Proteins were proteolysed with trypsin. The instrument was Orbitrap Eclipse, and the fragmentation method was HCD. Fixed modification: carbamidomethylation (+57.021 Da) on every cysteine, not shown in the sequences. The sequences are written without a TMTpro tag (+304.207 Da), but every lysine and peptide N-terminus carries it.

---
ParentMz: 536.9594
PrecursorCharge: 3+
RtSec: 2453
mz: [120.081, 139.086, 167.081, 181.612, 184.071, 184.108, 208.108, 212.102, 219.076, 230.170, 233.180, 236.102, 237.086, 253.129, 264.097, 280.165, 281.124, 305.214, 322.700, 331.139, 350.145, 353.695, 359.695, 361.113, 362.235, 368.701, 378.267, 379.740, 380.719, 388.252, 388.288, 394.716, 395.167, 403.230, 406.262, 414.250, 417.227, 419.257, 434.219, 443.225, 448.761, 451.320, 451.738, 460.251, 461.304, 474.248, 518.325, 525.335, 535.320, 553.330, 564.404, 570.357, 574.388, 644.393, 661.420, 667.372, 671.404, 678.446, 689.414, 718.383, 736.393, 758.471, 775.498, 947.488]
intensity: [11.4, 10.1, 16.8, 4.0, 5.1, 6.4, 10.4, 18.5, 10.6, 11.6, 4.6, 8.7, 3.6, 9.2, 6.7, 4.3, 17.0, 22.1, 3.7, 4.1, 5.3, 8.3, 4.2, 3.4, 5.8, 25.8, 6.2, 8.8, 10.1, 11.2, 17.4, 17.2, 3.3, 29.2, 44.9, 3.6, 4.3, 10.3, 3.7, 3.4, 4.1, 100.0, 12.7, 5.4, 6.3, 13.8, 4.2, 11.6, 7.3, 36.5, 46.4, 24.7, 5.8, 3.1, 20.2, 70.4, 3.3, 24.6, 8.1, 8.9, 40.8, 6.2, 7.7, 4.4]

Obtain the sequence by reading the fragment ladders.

The neutral mass is 1607.856 Da for the 3+ precursor at m/z 536.9594.

y ions, from the C-terminus, starting at water plus a proton (19.018):
y1 451.320: +432.302 = K(+304.21)
y2 564.404: +113.084 = L/I
y3 678.446: +114.042 = N
y4 775.498: +97.052 = P
Subtract the last y ion from the whole peptide (MH+): 833.37 = a gap that this step does not resolve

b-ion series, N-terminus onward, starting at 1.007 (a proton):
b1 406.262: +405.255 = T with the terminal +304.21
b2 553.330: +147.068 = F
b3 667.372: +114.042 = N

Between the cleavages of b 667.372 and y 775.498, by the precursor mass: 167.00 = S(+79.97)

The peptide comes out as TFNS[Phospho]PNLK, calculated mass 1607.857 Da. The steps do not tell L from I, so the letters chosen there are not shown by the ladders.

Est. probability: 0.99
Peak identities: imm F = 120.08, internal PN-28 = 184.11, internal PN = 212.10, cleaved tag = 305.21, a1 = 378.27, y4-17^2 = 379.74, y4^2 = 388.25, b1 = 406.26, y1 = 451.32, a2 = 525.34, b2-18 = 535.32, b2 = 553.33, y2 = 564.40, y3-17 = 661.42, b3 = 667.37, y3 = 678.45, b4-98 = 736.39, y4-17 = 758.47, y4 = 775.50, b6-98 = 947.49